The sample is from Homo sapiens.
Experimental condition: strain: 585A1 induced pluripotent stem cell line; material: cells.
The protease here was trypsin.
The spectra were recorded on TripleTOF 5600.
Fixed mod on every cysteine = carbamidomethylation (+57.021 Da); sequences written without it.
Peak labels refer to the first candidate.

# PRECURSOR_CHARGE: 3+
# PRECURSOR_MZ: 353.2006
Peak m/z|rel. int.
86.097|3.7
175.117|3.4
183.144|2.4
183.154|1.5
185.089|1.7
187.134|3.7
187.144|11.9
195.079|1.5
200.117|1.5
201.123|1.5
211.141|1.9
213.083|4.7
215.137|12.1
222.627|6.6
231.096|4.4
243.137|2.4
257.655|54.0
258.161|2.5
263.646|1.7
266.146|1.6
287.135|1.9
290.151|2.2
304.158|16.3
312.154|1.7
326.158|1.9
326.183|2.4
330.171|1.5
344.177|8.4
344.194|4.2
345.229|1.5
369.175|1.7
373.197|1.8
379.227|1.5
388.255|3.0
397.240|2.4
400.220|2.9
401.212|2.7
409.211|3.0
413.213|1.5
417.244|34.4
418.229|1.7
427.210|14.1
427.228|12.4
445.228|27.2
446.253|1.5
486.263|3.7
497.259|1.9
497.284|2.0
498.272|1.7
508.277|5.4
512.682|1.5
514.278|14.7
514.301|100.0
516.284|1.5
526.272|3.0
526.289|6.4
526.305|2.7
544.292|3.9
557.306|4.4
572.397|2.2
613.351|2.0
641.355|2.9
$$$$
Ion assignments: 86.10 immonium L/I, 175.12 y1, 187.14 a2, 200.12 y3-H2O++, 201.12 int(TV), 211.14 int(PL), 215.14 b2, 231.10 int(ET), 257.66 y4++, 287.14 y2-NH3, 304.16 y2, 344.18 b3, 400.22 y3-NH3, 417.24 y3, 427.21 b4-H2O, 445.23 b4, 497.26 y4-NH3, 514.30 y4, 526.29 b5-H2O, 544.29 b5, 613.35 y5, 641.36 b6
Sequences that fit:
#1 TLETVPLER | 99%
Chemical formula: C46H80N12O16; Calculated monoisotopic mass: 1056.5815 Da; Backbone bonds with an ion: 7 of 8; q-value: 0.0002; Organism: Homo sapiens; Precursor neutral mass: 1056.580 Da